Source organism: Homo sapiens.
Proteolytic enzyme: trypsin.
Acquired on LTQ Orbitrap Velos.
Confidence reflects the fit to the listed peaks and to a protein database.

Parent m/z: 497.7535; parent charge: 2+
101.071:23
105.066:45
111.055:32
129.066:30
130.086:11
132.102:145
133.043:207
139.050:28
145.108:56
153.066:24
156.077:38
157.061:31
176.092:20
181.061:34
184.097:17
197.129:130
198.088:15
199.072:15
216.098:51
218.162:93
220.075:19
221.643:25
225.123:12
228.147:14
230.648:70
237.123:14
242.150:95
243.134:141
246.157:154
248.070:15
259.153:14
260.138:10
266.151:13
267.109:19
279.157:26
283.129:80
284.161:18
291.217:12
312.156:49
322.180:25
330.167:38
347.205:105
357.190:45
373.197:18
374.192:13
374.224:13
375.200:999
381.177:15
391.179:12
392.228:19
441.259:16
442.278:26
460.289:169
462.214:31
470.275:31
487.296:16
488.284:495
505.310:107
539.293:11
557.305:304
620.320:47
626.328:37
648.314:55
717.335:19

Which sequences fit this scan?
(itraq4)-TEIC(cam)SQL
Match confidence: strong
Other candidates: nothing close

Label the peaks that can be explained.
- y1, 132.102
- b1, 246.157
- b2, 375.200
- b3, 488.284
- b4, 648.314
- y2-H2O, 242.150
- y2-NH3, 243.134
- y3-NH3, 330.167
- b2-H2O, 357.190
- b3-H2O, 470.275
- b5-H2O, 717.335
- a1, 218.162
- a2, 347.205
- a3, 460.289
- a4, 620.320
- int(SQ-H2O), 198.088
- int(SQ), 216.098
- int(C(cam)S-CO), 220.075
- int(C(cam)S), 248.070
- imm. Q, 101.071
- imm. C(cam), 133.043
- cleaved tag, 145.108

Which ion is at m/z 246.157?
The peak at m/z 246.157 is assigned to b1, which represents the first residue (T), charge 1+.

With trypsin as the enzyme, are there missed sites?
Zero.